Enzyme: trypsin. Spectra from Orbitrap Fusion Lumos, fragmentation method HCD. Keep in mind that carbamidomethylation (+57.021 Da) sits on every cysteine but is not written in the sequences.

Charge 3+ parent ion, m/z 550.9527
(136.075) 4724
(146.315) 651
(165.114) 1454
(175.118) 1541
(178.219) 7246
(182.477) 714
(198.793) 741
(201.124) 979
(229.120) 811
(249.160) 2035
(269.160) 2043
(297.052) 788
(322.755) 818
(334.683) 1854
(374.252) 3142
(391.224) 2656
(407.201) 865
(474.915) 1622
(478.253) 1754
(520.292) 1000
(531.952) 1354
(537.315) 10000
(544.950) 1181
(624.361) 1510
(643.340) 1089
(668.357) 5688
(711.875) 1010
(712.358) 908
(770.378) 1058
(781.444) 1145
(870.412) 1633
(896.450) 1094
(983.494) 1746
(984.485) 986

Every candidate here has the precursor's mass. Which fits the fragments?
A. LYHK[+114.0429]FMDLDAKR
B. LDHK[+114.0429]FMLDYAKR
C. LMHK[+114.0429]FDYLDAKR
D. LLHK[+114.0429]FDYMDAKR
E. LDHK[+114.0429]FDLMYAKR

E fits best. b and y ions matched in the spectrum: 2 for A, 8 for B, 2 for C, 2 for D and 13 for E.

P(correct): 0.99
Marked peaks:
mz,ion
136.075,imm Y
175.118,y1
201.124,a2
229.120,b2
269.160,y4^2
334.683,y5^2
374.252,y3
391.224,y6^2
474.915,y10^3
520.292,y4-17
537.315,y4
544.950,prec-18^3
643.340,y9^2
668.357,y5
711.875,y10^2
781.444,y6
870.412,b6
983.494,b7